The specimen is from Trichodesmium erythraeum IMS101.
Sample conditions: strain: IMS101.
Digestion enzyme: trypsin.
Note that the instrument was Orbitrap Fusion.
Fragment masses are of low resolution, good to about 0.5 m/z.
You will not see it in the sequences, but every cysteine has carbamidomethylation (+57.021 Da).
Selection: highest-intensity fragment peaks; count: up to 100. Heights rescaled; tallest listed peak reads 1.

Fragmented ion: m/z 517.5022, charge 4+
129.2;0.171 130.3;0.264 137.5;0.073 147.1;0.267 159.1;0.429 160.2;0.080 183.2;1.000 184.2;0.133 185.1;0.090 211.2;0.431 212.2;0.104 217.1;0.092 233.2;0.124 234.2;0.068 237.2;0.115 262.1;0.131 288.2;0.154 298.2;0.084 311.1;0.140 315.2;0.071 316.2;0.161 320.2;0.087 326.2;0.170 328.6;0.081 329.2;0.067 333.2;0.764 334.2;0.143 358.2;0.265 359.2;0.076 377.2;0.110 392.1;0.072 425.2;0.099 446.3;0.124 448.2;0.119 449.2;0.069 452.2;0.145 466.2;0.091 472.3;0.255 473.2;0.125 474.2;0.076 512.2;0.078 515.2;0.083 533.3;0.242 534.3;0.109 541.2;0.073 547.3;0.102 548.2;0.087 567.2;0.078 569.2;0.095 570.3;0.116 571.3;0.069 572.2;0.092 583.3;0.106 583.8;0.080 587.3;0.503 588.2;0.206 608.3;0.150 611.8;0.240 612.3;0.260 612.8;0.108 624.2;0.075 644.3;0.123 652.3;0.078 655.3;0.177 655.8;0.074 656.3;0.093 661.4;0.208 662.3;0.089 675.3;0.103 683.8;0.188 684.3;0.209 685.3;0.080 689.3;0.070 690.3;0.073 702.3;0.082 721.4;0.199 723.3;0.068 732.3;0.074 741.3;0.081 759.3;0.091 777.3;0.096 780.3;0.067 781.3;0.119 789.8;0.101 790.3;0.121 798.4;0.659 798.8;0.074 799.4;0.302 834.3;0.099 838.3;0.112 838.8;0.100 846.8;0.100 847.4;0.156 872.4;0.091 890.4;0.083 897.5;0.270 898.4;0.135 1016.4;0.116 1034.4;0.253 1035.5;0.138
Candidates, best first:
#1 PIFNDNGSGMHVHQSIWK [very high]
PTMs: none
Molecular formula: C92H135N27O26S
Calculated monoisotopic mass: 2065.9792 Da
Error: +0.2 ppm
Explained intensity: 51%
Backbone bonds with an ion: 16 of 17
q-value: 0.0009
Order taken from the database: P1-I2
Fragment ions: 147.1 (y1) | 159.1 (imm W) | 183.2 (a2) | 211.2 (b2) | 315.2 (y2-H2O) | 316.2 (y2-NH3) | 333.2 (y2) | 358.2 (b3) | 359.2 (b3 iso1) | 446.3 (y3) | 472.3 (b4) | 533.3 (y4) | 534.3 (y4 iso1) | 570.3 (b5-NH3) | 583.3 (y9(2+)) | 587.3 (b5) | 588.2 (b5 iso1) | 612.3 (y10(2+)) | 644.3 (y5-NH3) | 655.3 (y11(2+)) | 661.4 (y5) | 662.3 (y5 iso1) | 683.8 (y12(2+)) | 741.3 (b7-NH3 or y13(2+)) | 780.3 (y6-H2O) | 798.4 (y6) | 798.8 (y14(2+)) | 897.5 (y7) | 898.4 (y7 iso1) | 1034.4 (y8) | 1035.5 (y8 iso1)